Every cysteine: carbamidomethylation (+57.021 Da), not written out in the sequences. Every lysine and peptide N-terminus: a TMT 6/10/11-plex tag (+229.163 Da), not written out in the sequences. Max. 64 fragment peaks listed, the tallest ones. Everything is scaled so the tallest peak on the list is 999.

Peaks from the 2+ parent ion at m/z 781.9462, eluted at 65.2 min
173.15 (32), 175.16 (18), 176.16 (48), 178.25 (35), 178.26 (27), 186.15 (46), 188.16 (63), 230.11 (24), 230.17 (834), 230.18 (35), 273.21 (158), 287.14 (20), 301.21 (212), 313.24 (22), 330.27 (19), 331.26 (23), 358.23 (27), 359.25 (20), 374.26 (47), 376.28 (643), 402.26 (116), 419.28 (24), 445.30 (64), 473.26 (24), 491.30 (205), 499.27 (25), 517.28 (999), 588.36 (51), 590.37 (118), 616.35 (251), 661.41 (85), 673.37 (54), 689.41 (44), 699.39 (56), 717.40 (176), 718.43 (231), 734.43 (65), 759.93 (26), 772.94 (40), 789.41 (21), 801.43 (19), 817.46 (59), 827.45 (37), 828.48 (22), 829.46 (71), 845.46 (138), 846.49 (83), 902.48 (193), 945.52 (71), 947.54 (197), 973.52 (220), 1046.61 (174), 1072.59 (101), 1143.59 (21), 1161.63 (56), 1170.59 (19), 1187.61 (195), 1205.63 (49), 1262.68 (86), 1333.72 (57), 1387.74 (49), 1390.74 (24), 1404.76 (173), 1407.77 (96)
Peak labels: [(230.11, "internal-TQ"), (230.17, "intact tag"), (273.21, "a1"), (287.14, "internal-TQG"), (301.21, "b1"), (359.25, "y1-NH3"), (374.26, "a2"), (376.28, "y1"), (402.26, "b2"), (491.30, "y2"), (499.27, "b3-H2O"), (517.28, "b3"), (588.36, "a4"), (590.37, "y3"), (616.35, "b4"), (661.41, "y4"), (689.41, "a5"), (699.39, "b5-H2O"), (717.40, "b5"), (718.43, "y5"), (772.94, "prec-H2O²⁺"), (817.46, "a6"), (827.45, "b6-H2O"), (828.48, "y6-H2O"), (829.46, "y6-NH3"), (845.46, "b6"), (846.49, "y6"), (902.48, "b7"), (945.52, "a8"), (947.54, "y7"), (973.52, "b8"), (1046.61, "y8"), (1072.59, "b9"), (1161.63, "y9"), (1170.59, "b10-NH3"), (1187.61, "b10"), (1262.68, "y10")]
Peptide: ATDVTQGAVDK [near certain, 99%]
Modified residues: only the fixed ones
Formula: C61[13C]8H117N15[15N]2O23
Intensity explained: 84%
Bond coverage: 10 of 10
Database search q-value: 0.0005
Precursor neutral mass: 1561.878 Da

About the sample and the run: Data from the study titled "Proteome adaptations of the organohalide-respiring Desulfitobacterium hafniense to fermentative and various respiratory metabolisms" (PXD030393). The sample comes from Desulfitobacterium hafniense DCB-2. Digestion of the proteins employed trypsin. The spectra come from Orbitrap Fusion Lumos, and fragmentation was by HCD.